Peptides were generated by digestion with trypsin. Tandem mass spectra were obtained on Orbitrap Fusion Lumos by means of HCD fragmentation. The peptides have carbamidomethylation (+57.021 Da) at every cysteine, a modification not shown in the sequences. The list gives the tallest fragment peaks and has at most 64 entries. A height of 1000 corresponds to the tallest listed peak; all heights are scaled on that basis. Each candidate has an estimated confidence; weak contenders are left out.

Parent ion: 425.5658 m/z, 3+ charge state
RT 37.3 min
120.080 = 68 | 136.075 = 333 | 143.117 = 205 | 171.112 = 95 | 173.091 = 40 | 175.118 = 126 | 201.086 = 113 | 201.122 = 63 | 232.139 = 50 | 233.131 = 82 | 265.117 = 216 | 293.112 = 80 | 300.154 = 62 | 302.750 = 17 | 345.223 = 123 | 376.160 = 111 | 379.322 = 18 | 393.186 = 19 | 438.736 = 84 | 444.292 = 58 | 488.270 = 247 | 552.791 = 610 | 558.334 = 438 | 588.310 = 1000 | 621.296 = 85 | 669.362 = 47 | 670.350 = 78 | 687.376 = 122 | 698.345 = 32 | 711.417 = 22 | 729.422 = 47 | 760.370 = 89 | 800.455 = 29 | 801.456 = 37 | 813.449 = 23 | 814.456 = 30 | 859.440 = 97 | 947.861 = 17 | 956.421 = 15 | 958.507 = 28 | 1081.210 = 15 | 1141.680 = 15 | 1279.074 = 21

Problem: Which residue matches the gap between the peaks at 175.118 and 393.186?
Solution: Difference 218.068, in line with tryptophan (W) with dioxidation (residue mass 218.069).

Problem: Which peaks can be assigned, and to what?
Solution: 588.31 (y(9)++), 552.79 (y(8)++), 488.27 (y(7)++), 143.12 (a(2)+), 175.12 (y(1)+), 201.09 (int AE), 376.16 (y(2)-NH3+), 859.44 (y(6)-NH3+), 171.11 (b(2)+), 760.37 (y(5)-NH3+), 621.30 (y(4)+), 438.74 (y(6)++), 300.15 (b(3)+), 173.09 (int AE-CO), 958.51 (y(7)-NH3+), 393.19 (y(2)+)

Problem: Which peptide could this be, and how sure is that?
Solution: VAEVVRDLW[Dioxidation]R
How sure: high

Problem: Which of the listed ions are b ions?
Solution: b2 and b3.

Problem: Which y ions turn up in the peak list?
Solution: y1, y2, y4, y6, y7, y8 and y9.